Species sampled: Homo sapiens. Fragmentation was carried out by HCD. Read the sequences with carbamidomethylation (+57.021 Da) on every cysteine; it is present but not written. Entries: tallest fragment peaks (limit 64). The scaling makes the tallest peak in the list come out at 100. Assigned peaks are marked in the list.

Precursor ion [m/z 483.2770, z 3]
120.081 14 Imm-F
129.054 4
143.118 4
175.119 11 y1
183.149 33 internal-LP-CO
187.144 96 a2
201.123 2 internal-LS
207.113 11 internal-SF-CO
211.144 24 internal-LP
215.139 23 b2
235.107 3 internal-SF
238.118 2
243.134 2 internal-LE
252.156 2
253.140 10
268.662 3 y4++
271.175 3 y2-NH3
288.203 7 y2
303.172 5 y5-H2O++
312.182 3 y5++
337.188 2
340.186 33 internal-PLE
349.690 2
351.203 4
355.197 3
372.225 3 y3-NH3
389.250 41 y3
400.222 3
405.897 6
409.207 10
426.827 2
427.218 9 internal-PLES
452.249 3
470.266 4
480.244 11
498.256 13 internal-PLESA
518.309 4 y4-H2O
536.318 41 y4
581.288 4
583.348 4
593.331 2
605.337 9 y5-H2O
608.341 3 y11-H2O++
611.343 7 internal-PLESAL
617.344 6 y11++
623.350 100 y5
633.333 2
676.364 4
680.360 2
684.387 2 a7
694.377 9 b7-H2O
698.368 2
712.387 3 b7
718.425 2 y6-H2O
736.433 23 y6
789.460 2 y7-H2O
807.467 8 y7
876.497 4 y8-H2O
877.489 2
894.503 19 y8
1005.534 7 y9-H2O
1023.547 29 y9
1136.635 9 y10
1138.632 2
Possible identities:
1. TLPLESALSFTIR, confident
Modifications: none
Source protein: Patatin-like phospholipase domain-containing protein 2 (PNPLA2, Q96AD5)
Position in protein: 339-351
Taxon: Homo sapiens
Residues whose order the peaks leave open: T1-L2